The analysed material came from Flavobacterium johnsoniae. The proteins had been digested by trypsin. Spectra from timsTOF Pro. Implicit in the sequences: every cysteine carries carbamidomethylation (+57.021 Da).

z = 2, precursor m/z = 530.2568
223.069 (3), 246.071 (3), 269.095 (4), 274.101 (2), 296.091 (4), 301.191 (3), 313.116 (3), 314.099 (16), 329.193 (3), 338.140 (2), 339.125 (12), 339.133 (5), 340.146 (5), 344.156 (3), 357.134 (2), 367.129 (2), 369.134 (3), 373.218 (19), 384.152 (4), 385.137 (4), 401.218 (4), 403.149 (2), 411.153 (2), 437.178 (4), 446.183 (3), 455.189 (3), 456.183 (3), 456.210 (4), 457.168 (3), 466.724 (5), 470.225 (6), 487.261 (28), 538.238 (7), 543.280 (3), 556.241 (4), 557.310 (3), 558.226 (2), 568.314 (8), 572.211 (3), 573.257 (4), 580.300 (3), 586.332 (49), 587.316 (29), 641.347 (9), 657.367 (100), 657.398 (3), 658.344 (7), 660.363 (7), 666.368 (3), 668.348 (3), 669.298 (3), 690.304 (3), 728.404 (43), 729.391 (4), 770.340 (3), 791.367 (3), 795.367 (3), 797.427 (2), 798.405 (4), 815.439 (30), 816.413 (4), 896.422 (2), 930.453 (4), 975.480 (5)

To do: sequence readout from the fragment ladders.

The precursor sits at m/z 530.2568 with charge 2+, so the neutral mass is 1058.499 Da.

y ions read from the C-terminal end; the starting point is water plus a proton (19.018):
y? 373.218: +354.200 = a gap, not read here
y? 487.261: +114.043 = N
y? 586.332: +99.071 = V
y? 657.367: +71.035 = A
y? 728.404: +71.037 = A
y? 815.439: +87.035 = S
y? 930.453: +115.014 = a mass that would fit D
Interval from the last y ion to the full peptide (MH+): 129.05 = E

In the b series, reading runs from the N-terminus and begins at a proton (1.007):
b? 403.149: +402.142 = a gap, not read here
b? 573.257: +170.108 = a gap consistent with A + V, or G + L/I

Together the steps give E[115.014]SAAVN[354.200], with each open stretch written as its mass.

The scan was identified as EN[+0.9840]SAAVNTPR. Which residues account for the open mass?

115.014 Da is N[+0.9840], whose residues add up to 115.027.
354.200 Da is TPR, whose residues add up to 354.202.
Its calculated mass is 1058.499 Da, and the precursor gives 1058.499.

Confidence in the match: high
Marked peaks: b3-H2O at 314.10 | y6++ at 329.19 | y3 at 373.22 | b4-H2O at 385.14 | b4 at 403.15 | y4 at 487.26 | y5-H2O at 568.31 | b6 at 573.26 | y5 at 586.33 | y6 at 657.37 | y7 at 728.40 | b8-H2O at 770.34 | y8-H2O at 797.43 | y8-NH3 at 798.41 | y8 at 815.44 | y9 at 930.45